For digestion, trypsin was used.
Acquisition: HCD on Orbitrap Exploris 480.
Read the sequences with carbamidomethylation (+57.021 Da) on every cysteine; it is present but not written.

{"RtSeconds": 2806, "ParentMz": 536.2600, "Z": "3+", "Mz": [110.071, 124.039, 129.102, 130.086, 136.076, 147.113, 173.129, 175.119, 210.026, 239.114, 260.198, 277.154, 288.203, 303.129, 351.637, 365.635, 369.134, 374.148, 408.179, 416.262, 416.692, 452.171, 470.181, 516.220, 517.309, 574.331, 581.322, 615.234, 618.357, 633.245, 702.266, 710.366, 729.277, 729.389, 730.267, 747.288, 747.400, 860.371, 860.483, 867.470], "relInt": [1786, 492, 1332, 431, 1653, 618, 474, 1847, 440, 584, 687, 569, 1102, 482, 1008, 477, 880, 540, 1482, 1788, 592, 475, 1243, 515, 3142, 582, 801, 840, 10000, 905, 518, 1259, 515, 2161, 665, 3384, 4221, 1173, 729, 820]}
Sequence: ACHTYNLETTQIR
Match confidence: almost certain
Close rivals: none close
Modified residues: only the fixed ones | Bonds covered: 10 of 12 | Neutral mass: 1605.758 Da
Interpreted peaks: 175.119 y1, 288.203 y2, 416.262 y3, 517.309 y4, 618.357 y5, 747.400 y6, 860.483 y7, 369.134 b3, 470.181 b4, 633.245 b5, 747.288 b6, 374.148 b6(2+), 860.371 b7, 729.389 y6-H2O, 452.171 b4-H2O, 615.234 b5-H2O, 729.277 b6-H2O, 730.267 b6-NH3, 365.635 b6-NH3(2+), 239.114 int(HT), 516.220 int(HTYN), 110.071 immonium H, 136.076 immonium Y